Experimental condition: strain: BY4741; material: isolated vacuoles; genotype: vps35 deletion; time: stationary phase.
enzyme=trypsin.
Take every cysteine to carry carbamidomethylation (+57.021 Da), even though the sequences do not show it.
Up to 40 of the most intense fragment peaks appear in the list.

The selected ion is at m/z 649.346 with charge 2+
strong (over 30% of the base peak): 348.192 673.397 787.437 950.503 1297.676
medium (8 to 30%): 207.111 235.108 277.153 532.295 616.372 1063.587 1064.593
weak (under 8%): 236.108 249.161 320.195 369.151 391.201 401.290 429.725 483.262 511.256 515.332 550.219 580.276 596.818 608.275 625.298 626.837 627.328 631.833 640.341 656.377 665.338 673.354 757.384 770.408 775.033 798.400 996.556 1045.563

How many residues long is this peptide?
11 amino acid residues.

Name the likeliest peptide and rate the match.
SFLYNGTNIIR, very strong

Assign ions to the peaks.
a2 = 207.111 | b2 = 235.108 | LY-CO internal = 249.161 | LY internal = 277.153 | a3 = 320.195 | b3 = 348.192 | LYN internal = 391.201 | y3 = 401.290 | a4 = 483.262 | b4 = 511.256 | y4 = 515.332 | y9^2+ = 532.295 | y10-H2O^2+ = 596.818 | b5-NH3 = 608.275 | y5 = 616.372 | b5 = 625.298 | p-H2O^2+ = 640.341 | y6-NH3 = 656.377 | y6 = 673.397 | y7-NH3 = 770.408 | y7 = 787.437 | y8 = 950.503 | y9-H2O = 1045.563 | y9 = 1063.587 | y9 13C = 1064.593 | p = 1297.676

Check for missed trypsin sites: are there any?
Count: 0.

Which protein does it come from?
Vacuolar cation-transporting ATPase YPK9 (YPK9, Q12697), residues 639 to 649.